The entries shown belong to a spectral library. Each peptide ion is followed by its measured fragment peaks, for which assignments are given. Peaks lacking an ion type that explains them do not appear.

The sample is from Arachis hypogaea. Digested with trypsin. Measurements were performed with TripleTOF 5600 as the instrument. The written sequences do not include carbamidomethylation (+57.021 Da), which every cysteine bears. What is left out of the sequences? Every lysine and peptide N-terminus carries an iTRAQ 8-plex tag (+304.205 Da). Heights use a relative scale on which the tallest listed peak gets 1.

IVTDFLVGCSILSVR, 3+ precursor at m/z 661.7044
305.215 (0.29) = tag ion,
361.225 (0.14) = y3,
418.298 (1.00) = b1,
457.277 (0.13) = y4-17,
517.355 (0.15) = b2,
733.432 (0.71) = b4,
834.441 (0.22) = y7,
880.513 (0.47) = b5,
891.478 (0.67) = y8,
993.605 (0.36) = b6
Match confidence: 99%

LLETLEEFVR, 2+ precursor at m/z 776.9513
175.121 (0.31) = y1,
390.304 (0.22) = a1,
404.233 (0.12) = y3-17,
418.294 (1.00) = b1,
421.252 (0.22) = y3,
503.384 (0.10) = a2,
531.375 (0.27) = b2,
550.304 (0.30) = y4,
660.411 (0.22) = b3,
679.339 (0.19) = y5,
767.934 (0.13) = p-18^2+,
792.433 (0.14) = y6,
874.556 (0.14) = b5,
875.450 (0.10) = y7-18,
893.482 (0.22) = y7,
1022.527 (0.28) = y8,
1135.586 (0.86) = y9,
1279.730 (0.13) = b8
Match confidence: 99%